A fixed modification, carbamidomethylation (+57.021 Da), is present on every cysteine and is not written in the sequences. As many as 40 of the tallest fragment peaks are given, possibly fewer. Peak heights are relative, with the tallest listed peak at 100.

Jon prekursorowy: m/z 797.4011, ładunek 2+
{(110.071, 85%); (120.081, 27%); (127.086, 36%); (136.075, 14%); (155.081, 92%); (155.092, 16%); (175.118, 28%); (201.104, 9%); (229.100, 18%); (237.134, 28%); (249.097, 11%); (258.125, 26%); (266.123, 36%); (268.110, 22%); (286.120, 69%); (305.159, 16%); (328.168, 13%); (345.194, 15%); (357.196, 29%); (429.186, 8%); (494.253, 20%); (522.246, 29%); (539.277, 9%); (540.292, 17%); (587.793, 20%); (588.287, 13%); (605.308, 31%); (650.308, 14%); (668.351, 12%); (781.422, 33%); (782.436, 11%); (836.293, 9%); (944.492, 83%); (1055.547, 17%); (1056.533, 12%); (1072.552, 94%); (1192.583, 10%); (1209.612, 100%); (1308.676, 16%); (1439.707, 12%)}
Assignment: GPMVHQYLQAFFR [confident]
Mods: none
Elemental formula: C75H108N20O17S
Calculated mass: 1592.7922 Da
Error: -2.9 ppm
Matched intensity: 86%
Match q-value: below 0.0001
Taxon: Nitrospira moscoviensis
Order not fixed by the main ion series: G1-P2, A10-F12
Peak identities: y1 175.12 | y4 540.29 | y5 668.35 | y6 781.42 | y7 944.49 | y8 1072.55 | y9 1209.61 | y9²⁺ 605.31 | y10 1308.68 | y11 1439.71 | b2 155.08 | b3 286.12 | b5 522.25 | b6 650.31 | y2-NH3 305.16 | y9-NH3 1192.58 | b3-H2O 268.11 | a2 127.09 | a3 258.13 | a5 494.25 | internal-PM-CO 201.10 | internal-PM 229.10 | internal-VH 237.13 | internal-HQ 266.12 | internal-PMV 328.17 | internal-HQY 429.19 | imm(H) 110.07 | imm(F) 120.08 | imm(Y) 136.08

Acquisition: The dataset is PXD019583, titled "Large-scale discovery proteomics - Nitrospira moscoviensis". Taxonomy: Nitrospira moscoviensis. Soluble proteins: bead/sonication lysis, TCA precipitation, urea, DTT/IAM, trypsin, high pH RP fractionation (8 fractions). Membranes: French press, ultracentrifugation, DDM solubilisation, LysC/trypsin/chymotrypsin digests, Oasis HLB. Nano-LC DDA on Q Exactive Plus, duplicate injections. Conditions of this sample: run type: fraction series; strain: M-1; genome: NZ_CP011801.1; material: cells; medium: NOB mineral salts medium with nitrite; setting: membrane bioreactor, steady state; extract: soluble protein fraction, high pH reversed-phase fractionated; fraction: high pH fraction 8. Protein cleavage by trypsin.